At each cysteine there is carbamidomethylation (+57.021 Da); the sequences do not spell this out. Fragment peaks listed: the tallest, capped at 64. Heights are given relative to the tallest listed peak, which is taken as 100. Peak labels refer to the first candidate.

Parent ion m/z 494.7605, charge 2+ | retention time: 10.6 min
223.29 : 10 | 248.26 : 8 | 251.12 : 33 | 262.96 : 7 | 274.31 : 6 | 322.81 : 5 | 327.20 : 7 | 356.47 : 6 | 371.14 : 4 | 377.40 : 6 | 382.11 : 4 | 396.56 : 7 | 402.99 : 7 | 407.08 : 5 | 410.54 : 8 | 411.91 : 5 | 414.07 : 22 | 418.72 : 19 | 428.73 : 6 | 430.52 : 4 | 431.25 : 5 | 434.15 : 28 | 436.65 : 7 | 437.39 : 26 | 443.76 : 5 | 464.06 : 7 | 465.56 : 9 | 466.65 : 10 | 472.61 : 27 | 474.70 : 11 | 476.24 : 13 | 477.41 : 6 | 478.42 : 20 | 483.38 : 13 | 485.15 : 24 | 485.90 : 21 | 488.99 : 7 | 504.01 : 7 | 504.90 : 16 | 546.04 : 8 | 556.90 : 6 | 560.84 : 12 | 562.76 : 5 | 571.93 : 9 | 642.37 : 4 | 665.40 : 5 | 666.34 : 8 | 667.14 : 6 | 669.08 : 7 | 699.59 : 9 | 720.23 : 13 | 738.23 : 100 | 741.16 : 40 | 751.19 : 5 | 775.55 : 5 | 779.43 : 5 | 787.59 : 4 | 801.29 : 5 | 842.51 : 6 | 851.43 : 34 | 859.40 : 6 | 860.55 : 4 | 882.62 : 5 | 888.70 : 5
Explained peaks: y2 248.26, y4 478.42, y6 738.23, y7 851.43, b2 251.12, b3 414.07, b6 741.16, b7 842.51, y6-H2O 720.23, parent-H2O 2+ 485.90
Ranking:
1) HIYPTETK	99%
Chemical formula: C45H69N11O14 | Calculated monoisotopic mass: 987.5025 Da | Precursor mass error: +3.9 ppm | Intensity explained: 39% | Bond coverage: 6 of 7 | Organism: Trichococcus patagoniensis | Neutral mass: 987.506 Da | Stretches of unproven order: T5-E6

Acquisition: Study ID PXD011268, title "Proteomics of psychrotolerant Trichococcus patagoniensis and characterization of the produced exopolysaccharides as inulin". Sample: Trichococcus patagoniensis. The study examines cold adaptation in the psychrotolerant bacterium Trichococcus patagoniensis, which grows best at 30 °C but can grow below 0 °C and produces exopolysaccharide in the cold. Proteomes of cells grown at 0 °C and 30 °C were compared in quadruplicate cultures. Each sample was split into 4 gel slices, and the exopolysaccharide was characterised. Sample details: strain: DSM 18806T; material: cells; treatment: growth at 30 °C; extract: French press lysate, in-gel tryptic digest; fraction: gel slice c. Digestion was done with trypsin. For these measurements the instrument was LTQ Orbitrap and fragmentation was done by CID. MS2 resolution: low (0.5 m/z tolerance).